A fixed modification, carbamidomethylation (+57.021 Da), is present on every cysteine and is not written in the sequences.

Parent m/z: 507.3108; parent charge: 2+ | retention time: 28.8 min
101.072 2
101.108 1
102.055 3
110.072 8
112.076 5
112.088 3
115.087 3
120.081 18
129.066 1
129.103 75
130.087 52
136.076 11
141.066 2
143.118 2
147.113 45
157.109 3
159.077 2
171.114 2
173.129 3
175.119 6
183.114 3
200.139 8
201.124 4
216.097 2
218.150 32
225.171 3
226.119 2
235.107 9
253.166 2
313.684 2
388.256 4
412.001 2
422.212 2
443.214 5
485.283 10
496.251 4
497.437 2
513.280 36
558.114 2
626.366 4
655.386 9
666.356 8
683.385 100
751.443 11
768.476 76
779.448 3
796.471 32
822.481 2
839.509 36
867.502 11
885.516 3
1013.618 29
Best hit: RINELGLAK
How sure: firm
PTMs: none; Molecular formula: C44H80N14O13; Calculated monoisotopic mass: 1012.6029 Da; Explained intensity: 84%; Backbone bonds with an ion: 5 of 8; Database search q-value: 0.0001; From protein: Asparagine--tRNA ligase (asnS, A0AAE6M6Y3); Protein positions: 413-421; Order not shown by the fragments: R1-E4
Peak labels:
101.072 2 ?
101.108 1 K immonium
102.055 3 E immonium
110.072 8 ?
112.076 5 ?
112.088 3 R-NH3 immonium
115.087 3 ?
120.081 18 ?
129.066 1 ?
129.103 75 y1-H2O
130.087 52 y1-NH3
136.076 11 ?
141.066 2 ?
143.118 2 int LG-CO
147.113 45 y1
157.109 3 ?
159.077 2 ?
171.114 2 int LG
173.129 3 ?
175.119 6 ?
183.114 3 ?
200.139 8 y2-H2O
201.124 4 y2-NH3
216.097 2 ?
218.150 32 y2
225.171 3 ?
226.119 2 ?
235.107 9 ?
253.166 2 b2-NH3
313.684 2 b5^2+
388.256 4 y4
412.001 2 ?
422.212 2 ?
443.214 5 ?
485.283 10 a4
496.251 4 b4-NH3
497.437 2 ?
513.280 36 b4
558.114 2 ?
626.366 4 b5
655.386 9 a6
666.356 8 b6-NH3
683.385 100 b6
751.443 11 ?
768.476 76 a7
779.448 3 b7-NH3
796.471 32 b7
822.481 2 ?
839.509 36 y8-H2O
867.502 11 b8
885.516 3 ?
1013.618 29 prec

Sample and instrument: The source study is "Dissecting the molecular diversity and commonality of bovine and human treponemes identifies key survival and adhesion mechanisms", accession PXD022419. Conditions of this sample: material: cell pellet. Enzymatic digestion was performed using trypsin. Instrument = Q Exactive.